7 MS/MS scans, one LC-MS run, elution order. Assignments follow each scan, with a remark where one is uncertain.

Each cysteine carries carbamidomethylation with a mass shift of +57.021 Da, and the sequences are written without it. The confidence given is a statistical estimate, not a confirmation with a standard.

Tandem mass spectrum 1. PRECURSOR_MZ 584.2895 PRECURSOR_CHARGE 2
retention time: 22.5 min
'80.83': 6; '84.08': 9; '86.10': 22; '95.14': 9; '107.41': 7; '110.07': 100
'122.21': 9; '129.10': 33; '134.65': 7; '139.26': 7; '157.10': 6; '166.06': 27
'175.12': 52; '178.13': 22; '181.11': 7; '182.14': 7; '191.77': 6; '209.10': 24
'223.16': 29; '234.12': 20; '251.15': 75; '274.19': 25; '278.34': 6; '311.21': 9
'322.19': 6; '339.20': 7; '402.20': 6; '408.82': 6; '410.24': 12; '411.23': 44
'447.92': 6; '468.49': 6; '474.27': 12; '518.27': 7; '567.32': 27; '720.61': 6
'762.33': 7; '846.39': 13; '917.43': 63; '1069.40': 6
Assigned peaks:
y_1 +R	175.12
y_2 +V	274.19
y_4 +AE	474.27
y_7 +EQD	846.39
y_8 +A	917.43
b_2 +LH	251.15
b_3 +A	322.19
a_2	223.16
internal HA-CO	181.11
internal HA	209.10
immonium L/I	86.10
immonium H	110.07
Putative IDs:
* LHAEQDAEVR (confidence 99%)
Modified residues: none
Elemental formula: C48H78N16O18
Precursor mass error: -3.0 ppm
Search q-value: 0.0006
Precursor neutral mass: 1166.564 Da

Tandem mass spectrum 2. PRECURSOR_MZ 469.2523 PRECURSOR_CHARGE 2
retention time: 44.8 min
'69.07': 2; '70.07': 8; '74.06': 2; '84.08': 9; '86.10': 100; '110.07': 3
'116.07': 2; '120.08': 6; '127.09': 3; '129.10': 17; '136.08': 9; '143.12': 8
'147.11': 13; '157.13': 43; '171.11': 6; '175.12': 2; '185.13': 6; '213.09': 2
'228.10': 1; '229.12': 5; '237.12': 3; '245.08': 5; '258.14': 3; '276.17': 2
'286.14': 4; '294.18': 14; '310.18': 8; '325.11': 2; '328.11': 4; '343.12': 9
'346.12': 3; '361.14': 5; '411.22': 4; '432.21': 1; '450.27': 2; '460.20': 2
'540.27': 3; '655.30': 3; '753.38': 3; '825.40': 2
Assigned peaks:
y_1 +K	147.11
y_2 +F	294.18
y_4 +GV	450.27
y_7 +DST	753.38
b_2 +AI	185.13
y_1-H2O	129.10
y_2-H2O	276.17
a_2	157.13
internal ID	229.12
internal TGV	258.14
internal DSTG	361.14
immonium T	74.06
immonium K-NH3	84.08
immonium L/I	86.10
immonium F	120.08
Putative IDs:
* AIDSTGVFK (confidence 60%)
Precursor neutral mass: 936.490 Da

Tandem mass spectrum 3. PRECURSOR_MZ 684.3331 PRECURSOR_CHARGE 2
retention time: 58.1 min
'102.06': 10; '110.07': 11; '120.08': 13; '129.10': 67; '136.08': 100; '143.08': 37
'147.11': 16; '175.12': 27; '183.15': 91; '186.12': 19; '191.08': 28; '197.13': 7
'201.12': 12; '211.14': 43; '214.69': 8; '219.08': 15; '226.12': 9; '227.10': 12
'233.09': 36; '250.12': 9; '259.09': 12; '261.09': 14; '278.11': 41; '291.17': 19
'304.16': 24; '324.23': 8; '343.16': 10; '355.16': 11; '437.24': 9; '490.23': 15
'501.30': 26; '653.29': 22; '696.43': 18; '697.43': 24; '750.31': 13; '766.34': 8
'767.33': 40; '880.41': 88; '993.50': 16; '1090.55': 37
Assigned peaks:
y_1 +R	175.12
y_2 +E	304.16
y_4 +GE	490.23
y_5 +Y	653.29
y_6 +N	767.33
y_7 +L	880.41
y_8 +I	993.50
y_9 +P	1090.55
b_2 +YN	278.11
y_6-NH3	750.31
b_2-NH3	261.09
a_2	250.12
internal PI-CO	183.15
internal PI	211.14
internal EE	259.09
internal PIL	324.23
immonium E	102.06
immonium Y	136.08
Putative IDs:
* YNPILNYGEER (confidence 99%)
Modified residues: none
Elemental formula: C61H90N16O20
Precursor mass error: -0.1 ppm
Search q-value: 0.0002
Precursor neutral mass: 1366.652 Da

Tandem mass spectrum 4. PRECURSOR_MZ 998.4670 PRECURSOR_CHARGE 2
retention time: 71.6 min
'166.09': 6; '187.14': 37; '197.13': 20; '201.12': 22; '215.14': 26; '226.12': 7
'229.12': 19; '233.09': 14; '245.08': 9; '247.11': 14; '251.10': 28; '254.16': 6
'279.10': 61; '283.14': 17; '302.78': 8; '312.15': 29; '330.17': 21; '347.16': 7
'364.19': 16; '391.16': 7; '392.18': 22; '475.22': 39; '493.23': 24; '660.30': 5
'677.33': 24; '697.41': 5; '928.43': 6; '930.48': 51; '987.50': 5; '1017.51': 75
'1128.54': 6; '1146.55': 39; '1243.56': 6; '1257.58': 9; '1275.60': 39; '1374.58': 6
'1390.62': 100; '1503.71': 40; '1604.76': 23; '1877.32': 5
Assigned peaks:
y_1 +F	166.09
y_6	677.33
y_8 +PR	930.48
y_9 +S	1017.51
y_10 +E	1146.55
y_11 +E	1275.60
y_12 +D	1390.62
y_13 +I	1503.71
y_14 +T	1604.76
b_2 +YD	279.10
b_3 +I	392.18
b_4 +T	493.23
y_10-H2O	1128.54
y_11-H2O	1257.58
b_4-H2O	475.22
a_2	251.10
a_3	364.19
internal IT-CO	187.14
internal IT-H2O	197.13
internal DI-CO	201.12
internal IT	215.14
internal DI	229.12
internal DE	245.08
internal PR	254.16
internal PGQ	283.14
internal DIT-H2O	312.15
internal DIT	330.17
Putative IDs:
* YDITIDEESPRPGQQTF (confidence 99%)
Modified residues: none
Elemental formula: C87H130N22O32
Precursor mass error: -1.4 ppm
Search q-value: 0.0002
Precursor neutral mass: 1994.919 Da

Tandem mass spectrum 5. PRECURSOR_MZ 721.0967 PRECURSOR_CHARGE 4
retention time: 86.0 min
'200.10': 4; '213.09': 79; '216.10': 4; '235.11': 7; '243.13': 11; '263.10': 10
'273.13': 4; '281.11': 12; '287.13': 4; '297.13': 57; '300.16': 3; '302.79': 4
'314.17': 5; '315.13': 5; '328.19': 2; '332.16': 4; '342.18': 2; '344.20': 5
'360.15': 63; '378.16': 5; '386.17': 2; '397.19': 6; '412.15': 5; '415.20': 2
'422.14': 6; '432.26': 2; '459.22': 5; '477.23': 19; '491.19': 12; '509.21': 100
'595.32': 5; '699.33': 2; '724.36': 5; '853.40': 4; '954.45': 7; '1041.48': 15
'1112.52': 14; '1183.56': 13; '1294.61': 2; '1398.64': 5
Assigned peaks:
y_3 +KER	432.26
y_4 +Y	595.32
y_5 +E	724.36
y_6 +E	853.40
y_7 +T	954.45
y_8 +S	1041.48
y_9 +A	1112.52
y_12 +SQA	1398.64
b_2 +LE	243.13
b_3 +A	314.17
b_7	699.33
y_2-NH3	287.13
Putative IDs:
* LEAAAQDAINWLDASQAASTEEYKER at M+1 (confidence 90%)
Modified residues: none
Elemental formula: C123H190N34O46
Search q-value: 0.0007
Precursor neutral mass: 2880.358 Da (M+1 peak)

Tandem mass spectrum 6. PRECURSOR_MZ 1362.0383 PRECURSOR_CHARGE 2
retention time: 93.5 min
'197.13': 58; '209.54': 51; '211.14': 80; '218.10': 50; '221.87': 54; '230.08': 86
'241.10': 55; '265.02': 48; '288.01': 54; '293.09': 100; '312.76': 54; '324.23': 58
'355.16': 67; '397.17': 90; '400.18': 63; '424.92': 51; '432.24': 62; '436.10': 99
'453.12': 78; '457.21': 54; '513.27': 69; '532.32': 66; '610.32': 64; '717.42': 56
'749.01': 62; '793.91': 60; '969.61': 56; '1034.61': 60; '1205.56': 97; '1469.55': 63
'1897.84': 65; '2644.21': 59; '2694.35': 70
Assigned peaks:
y_2 +NC	293.09
y_3 +C	453.12
b_4	400.18
b_5 +I	513.27
b_6 +P	610.32
y_3-NH3	436.10
Putative IDs:
* AVDNIPVGPNFDDEEDEGEDLCNC (confidence 60%)
Precursor neutral mass: 2722.062 Da

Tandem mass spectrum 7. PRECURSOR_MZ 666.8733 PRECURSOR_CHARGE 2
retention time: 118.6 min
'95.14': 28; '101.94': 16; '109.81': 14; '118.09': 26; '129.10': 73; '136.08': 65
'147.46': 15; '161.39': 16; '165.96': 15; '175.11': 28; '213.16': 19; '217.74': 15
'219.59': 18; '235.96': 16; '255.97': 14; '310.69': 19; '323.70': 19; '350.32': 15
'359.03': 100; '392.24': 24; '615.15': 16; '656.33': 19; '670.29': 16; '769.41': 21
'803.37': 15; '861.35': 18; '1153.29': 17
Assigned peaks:
y_1 +V	118.09
y_2 +G	175.11
b_2 +IV	213.16
b_7	769.41
immonium Y	136.08
Putative IDs:
* IVEQLADYLIGV (confidence 80%)
Precursor neutral mass: 1331.732 Da

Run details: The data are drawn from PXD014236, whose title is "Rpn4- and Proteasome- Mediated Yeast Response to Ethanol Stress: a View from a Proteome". The sample was taken from Saccharomyces cerevisiae. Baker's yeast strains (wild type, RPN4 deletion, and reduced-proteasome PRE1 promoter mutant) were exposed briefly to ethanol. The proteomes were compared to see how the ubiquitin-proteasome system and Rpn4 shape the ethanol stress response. Experimental condition: medium: YPD. Proteins were cut into peptides with trypsin. What were the spectra measured on? Q Exactive HF.